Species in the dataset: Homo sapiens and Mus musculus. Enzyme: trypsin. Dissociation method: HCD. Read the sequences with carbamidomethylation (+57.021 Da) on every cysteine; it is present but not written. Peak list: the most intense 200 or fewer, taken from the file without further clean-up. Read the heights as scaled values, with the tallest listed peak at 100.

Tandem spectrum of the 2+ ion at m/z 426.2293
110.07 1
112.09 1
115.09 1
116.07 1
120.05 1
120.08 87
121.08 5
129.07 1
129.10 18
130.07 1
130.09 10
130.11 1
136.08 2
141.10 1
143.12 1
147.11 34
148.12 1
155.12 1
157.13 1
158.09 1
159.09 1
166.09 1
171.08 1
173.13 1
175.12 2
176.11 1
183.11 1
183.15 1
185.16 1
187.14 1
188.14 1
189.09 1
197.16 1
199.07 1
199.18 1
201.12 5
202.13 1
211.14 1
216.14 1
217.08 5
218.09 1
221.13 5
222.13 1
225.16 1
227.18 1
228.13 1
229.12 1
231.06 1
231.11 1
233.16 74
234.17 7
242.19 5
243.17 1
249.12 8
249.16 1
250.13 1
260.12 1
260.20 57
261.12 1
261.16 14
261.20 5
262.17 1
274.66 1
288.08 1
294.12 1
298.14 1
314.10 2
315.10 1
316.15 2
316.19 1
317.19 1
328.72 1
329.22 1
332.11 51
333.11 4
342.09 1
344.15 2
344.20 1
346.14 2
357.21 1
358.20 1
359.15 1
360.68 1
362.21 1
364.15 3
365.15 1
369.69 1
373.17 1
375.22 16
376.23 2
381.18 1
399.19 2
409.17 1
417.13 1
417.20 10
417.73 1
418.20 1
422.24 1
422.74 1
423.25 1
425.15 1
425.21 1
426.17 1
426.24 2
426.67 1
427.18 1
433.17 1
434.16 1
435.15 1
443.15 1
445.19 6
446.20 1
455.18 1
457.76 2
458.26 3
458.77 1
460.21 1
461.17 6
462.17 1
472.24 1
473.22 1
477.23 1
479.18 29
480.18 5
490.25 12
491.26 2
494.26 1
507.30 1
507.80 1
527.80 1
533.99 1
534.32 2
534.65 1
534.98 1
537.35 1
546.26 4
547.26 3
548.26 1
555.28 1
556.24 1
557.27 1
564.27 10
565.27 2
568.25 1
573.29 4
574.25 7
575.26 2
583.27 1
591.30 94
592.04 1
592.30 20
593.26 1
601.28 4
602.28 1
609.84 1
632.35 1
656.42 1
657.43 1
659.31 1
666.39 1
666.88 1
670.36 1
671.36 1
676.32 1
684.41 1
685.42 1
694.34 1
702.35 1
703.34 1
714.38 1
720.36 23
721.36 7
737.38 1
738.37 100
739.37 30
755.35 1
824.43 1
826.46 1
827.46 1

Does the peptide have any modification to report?
No, none to report.

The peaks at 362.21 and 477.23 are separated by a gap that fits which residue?
A difference of 115.02 is observed; it matches aspartate (D), residue mass 115.03.

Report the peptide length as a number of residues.
Residues: 7.

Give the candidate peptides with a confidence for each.
IFTDDIK
Assignment confidence: 99%

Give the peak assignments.
147.11 y1 +K, 260.20 y2 +I, 375.22 y3 +D, 490.25 y4 +D, 591.30 y5 +T, 738.37 y6 +F, 369.69 y6++, 261.16 b2 +IF, 362.21 b3 +T, 477.23 b4 +D, 129.10 y1-H2O, 130.09 y1-NH3, 242.19 y2-H2O, 243.17 y2-NH3, 357.21 y3-H2O, 358.20 y3-NH3, 472.24 y4-H2O, 473.22 y4-NH3, 573.29 y5-H2O, 720.36 y6-H2O, 360.68 y6-H2O++, 344.20 b3-H2O, 574.25 b5-H2O, 233.16 a2, 189.09 int. TD-CO, 199.07 int. TD-H2O, 201.12 int. DI-CO, 217.08 int. TD, 221.13 int. FT-CO, 229.12 int. DI, 231.06 int. DD, 231.11 int. FT-H2O, 249.12 int. FT, 314.10 int. TDD-H2O, 332.11 int. TDD, 344.15 int. DDI, 346.14 int. FTD-H2O, 364.15 int. FTD, 445.19 int. TDDI, 479.18 int. FTDD, 120.08 F immonium, 121.08 F immonium isotope, 130.11 y1-H2O isotope, 148.12 y1 isotope, 202.13 int. DI-CO isotope, 218.09 int. TD isotope, 222.13 int. FT-CO isotope, 234.17 a2 isotope, 250.13 int. FT isotope, 261.20 y2 isotope, 262.17 b2 isotope, 315.10 int. TDD-H2O isotope, 333.11 int. TDD isotope, 365.15 int. FTD isotope, 376.23 y3 isotope, 446.20 int. TDDI isotope, 480.18 int. FTDD isotope, 575.26 b5-H2O isotope, 592.30 y5 isotope, 721.36 y6-H2O isotope, 739.37 y6 isotope

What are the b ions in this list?
b2, b3 and b4.

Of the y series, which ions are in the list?
y1, y2, y3, y4, y5 and y6.

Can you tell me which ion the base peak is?
At m/z 738.37 the ion is y6, which denotes the last 6 residues (FTDDIK), charge 1+.

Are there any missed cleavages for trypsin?
None present.